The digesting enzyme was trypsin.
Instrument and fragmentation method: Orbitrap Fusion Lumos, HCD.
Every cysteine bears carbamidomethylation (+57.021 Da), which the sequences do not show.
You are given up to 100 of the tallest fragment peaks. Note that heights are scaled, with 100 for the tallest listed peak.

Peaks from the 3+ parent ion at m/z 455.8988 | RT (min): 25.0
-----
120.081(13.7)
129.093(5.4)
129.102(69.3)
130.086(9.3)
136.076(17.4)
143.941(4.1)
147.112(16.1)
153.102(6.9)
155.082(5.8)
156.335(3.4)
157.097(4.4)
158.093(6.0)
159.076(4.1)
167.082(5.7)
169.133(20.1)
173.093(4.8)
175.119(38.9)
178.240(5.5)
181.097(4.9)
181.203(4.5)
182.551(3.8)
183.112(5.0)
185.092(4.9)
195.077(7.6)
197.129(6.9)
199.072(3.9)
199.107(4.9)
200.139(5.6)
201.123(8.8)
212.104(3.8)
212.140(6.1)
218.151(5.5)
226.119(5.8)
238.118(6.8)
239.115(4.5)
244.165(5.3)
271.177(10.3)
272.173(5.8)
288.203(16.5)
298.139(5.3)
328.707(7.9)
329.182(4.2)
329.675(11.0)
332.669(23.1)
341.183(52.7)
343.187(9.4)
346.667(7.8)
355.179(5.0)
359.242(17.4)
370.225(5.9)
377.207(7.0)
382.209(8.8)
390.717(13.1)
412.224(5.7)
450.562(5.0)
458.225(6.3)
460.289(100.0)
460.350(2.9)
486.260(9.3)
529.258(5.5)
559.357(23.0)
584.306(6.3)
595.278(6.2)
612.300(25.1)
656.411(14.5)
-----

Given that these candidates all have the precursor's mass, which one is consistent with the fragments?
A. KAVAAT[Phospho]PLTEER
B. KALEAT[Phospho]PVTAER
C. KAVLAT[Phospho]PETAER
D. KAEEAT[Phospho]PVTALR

Selected: D, KAEEAT[Phospho]PVTALR.

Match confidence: 99%
Peaks accounted for: 175.119 y1, 288.203 y2, 359.242 y3, 460.289 y4, 559.357 y5, 656.411 y6, 328.707 y6^2, 200.139 b2, 329.182 b3, 458.225 b4, 529.258 b5, 158.093 y1-NH3, 271.177 y2-NH3, 370.225 y7-H3PO4^2, 183.112 b2-NH3, 612.300 b6-H3PO4, 355.179 b7-H3PO4^2